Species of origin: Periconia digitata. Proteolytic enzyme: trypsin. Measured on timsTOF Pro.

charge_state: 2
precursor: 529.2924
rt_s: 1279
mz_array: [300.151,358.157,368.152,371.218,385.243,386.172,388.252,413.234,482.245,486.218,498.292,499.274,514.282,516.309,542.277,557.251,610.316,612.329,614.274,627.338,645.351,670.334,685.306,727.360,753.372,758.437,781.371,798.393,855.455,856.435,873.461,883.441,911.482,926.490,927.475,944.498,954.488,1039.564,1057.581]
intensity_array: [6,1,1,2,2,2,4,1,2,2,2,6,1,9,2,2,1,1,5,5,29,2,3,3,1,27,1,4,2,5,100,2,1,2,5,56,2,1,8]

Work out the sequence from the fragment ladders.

Precursor at m/z 529.2924 and 2+, hence neutral mass 1056.570 Da.

The y ladder begins at 19.018 (water plus a proton) and is read from the C-terminus:
y(n) 388.252: +369.234 = a gap of unknown composition
y(n) 516.309: +128.057 = Q
y(n) 645.351: +129.042 = E
y(n) 758.437: +113.086 = L/I
y(n) 873.461: +115.024 = D
y(n) 944.498: +71.037 = A
Step from the final y ion to the whole peptide (MH+): 113.08 = L/I

b series, read from the N-terminus, starting from a proton (1.007):
b(n) 300.151: +299.144 = a gap that could be L/I + W
b(n) 413.234: +113.083 = L/I
b(n) 542.277: +129.043 = E
b(n) 670.334: +128.057 = Q
b(n) 798.393: +128.059 = Q
b(n) 911.482: +113.089 = L/I
Delta (MH+ - H2O - last b): 128.08 = K

The peptide LADLEQQLK is the match, with a theoretical mass of 1056.582 Da. The masses do not tell L from I, so that choice is not read from the ladders.

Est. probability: 99%
Explained peaks:
300.151	b3
358.157	int. DLE
385.243	a4
388.252	y3
413.234	b4
486.218	int. DLEQ
514.282	a5
516.309	y4
542.277	b5
627.338	y5-H2O
645.351	y5
670.334	b6
758.437	y6
781.371	b7-NH3
798.393	b7
855.455	y7-H2O
856.435	y7-NH3
873.461	y7
911.482	b8
926.490	y8-H2O
927.475	y8-NH3
944.498	y8
1057.581	parent